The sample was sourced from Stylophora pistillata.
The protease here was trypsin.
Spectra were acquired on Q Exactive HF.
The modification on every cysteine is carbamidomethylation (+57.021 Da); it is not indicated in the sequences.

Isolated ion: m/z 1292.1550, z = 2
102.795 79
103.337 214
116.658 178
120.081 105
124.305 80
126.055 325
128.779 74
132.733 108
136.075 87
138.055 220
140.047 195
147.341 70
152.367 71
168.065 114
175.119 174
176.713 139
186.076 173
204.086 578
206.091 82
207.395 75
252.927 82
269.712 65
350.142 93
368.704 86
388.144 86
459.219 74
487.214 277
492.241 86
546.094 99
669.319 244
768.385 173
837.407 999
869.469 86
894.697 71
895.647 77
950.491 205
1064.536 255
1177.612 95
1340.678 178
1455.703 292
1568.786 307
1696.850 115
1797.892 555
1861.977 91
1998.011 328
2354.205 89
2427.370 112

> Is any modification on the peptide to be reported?
No, none.

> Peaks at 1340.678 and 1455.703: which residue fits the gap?
The gap comes to 115.025. The residue that fits is aspartate (D), residue mass 115.027.

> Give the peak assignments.
175.119 is y1+ +R, 492.241 is y4+ +TTD, 837.407 is y7+ +PTF, 950.491 is y8+ +I, 1064.536 is y9+ +N, 1177.612 is y10+ +L, 1340.678 is y11+ +Y, 1455.703 is y12+ +D, 1568.786 is y13+ +I, 1696.850 is y14+ +Q, 1797.892 is y15+ +T, 1998.011 is y17+ +TV, 388.144 is b4+, 487.214 is b5+ +V, 669.319 is b7-H2O+, 768.385 is b8-H2O+, 459.219 is a5+, 120.081 is imm(F), 136.075 is imm(Y)

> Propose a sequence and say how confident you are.
DGTNVVTVTQIDYLNIPTFTTDR (confidence 99%)